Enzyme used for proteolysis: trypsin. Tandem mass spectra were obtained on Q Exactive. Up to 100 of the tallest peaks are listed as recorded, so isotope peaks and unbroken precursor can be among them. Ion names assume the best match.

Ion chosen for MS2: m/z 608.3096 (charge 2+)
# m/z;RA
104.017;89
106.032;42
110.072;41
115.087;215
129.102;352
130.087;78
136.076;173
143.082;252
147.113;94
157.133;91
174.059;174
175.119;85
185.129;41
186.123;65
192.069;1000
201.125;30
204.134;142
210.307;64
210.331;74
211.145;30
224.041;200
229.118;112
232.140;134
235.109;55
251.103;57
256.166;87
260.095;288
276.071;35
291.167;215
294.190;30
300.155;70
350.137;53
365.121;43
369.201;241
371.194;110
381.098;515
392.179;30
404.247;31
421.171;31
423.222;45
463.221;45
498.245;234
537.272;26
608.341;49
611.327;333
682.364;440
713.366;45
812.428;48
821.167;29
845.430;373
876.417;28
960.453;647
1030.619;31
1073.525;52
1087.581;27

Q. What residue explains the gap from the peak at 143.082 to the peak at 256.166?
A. The spacing comes out at 113.084. That corresponds to leucine or isoleucine (L/I), residue mass 113.084.

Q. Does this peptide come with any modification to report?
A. No, there is none to report.

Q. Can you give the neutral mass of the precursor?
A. Evaluating 2 × (m/z − 1.00728) gives 1214.605 Da.

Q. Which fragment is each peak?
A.
ion	m/z
y1 +R	175.119
y2 +G	232.140
y3 +H	369.201
y4 +E	498.245
y5 +I	611.327
y6 +A	682.364
y7 +Y	845.430
y7^2	423.222
y8 +D	960.453
y9^2 +I	537.272
b2 +AA	143.082
b3 +I	256.166
b4 +D	371.194
a2	115.087
internal-AI-CO	157.133
internal-AI	185.129
internal-ID-CO	201.125
internal-ID	229.118
internal-YA	235.109
internal-AID	300.155
internal-DYA	350.137
internal-IDY	392.179
internal-AIDY	463.221
H immonium	110.072
Y immonium	136.076

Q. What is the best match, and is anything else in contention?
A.
1. AAIDYAIEHGR: very high, 99%

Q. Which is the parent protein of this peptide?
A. Isocitrate dehydrogenase [NADP] (icd, P39126), residues 203 to 213.